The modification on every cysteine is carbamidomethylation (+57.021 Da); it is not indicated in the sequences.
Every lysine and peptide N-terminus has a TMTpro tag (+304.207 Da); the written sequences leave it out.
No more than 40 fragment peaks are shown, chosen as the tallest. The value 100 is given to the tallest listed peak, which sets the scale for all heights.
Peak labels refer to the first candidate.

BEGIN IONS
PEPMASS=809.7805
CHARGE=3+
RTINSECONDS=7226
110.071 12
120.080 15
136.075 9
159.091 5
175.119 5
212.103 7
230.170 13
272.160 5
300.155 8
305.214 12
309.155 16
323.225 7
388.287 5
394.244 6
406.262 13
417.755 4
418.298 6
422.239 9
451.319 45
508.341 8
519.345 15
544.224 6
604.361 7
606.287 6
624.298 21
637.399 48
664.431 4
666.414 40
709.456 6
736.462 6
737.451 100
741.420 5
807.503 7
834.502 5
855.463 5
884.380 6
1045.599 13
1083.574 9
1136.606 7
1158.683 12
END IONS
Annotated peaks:
  451.32 y1 +K
  637.40 y2 +W
  736.46 y3 +V
  807.50 y4 +A
  406.26 b1 +T
  519.35 b2 +I
  666.41 b3 +F
  737.45 b4 +A
  834.50 b5 +P
  1045.60 b7 +PN
  1158.68 b8 +I
  709.46 a4
  212.10 internal PN
  300.16 internal EAV
  309.16 internal PPN
  422.24 internal PPNI
  624.30 internal PPNISD
  120.08 Imm-F
  159.09 Imm-W
  305.21 tag ion
Candidates, best first:
* TIFAPPNISDMEAVWK 99%
Formula: C100[13C]14H177N21[15N]4O30S
Calculated mass: 2426.3165 Da
Precursor mass error: +1.3 ppm
Matched intensity: 75%
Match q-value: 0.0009
Source protein: Vesicle-associated membrane protein-associated protein A (Vapa, Q9WV55)
Precursor neutral mass: 2426.320 Da
Specificity: one end was not made by the enzyme
Order not shown by the fragments: P6-N7, S9-E12

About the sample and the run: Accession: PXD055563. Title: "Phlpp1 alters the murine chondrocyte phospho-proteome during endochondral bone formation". The sample is from Mus musculus. Enzyme: trypsin. Source instrument: Orbitrap Fusion Lumos.